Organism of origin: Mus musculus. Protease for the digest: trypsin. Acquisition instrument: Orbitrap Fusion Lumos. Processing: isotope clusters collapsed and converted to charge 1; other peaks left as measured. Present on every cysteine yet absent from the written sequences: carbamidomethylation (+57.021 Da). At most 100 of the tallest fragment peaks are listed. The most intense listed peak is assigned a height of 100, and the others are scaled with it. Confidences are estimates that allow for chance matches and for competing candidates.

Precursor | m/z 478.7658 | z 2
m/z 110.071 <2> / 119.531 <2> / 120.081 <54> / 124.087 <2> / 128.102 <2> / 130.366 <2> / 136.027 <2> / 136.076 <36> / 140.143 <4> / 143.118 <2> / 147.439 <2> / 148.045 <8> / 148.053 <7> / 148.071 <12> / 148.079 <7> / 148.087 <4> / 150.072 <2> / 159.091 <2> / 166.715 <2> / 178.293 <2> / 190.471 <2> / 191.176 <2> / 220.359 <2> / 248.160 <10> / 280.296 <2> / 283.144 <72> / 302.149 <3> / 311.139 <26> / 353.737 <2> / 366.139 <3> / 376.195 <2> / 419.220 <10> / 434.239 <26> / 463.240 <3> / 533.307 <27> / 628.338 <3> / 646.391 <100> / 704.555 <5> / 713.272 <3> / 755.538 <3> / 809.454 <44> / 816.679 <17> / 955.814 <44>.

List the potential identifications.
FYIVWTK
Match confidence: very high
Alternative assignments: nothing close

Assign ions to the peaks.
* 120.08 = imm F
* 136.08 = imm Y
* 159.09 = imm W
* 248.16 = y2
* 283.14 = a2
* 311.14 = b2
* 434.24 = y3
* 533.31 = y4
* 646.39 = y5
* 809.45 = y6

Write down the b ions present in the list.
b2.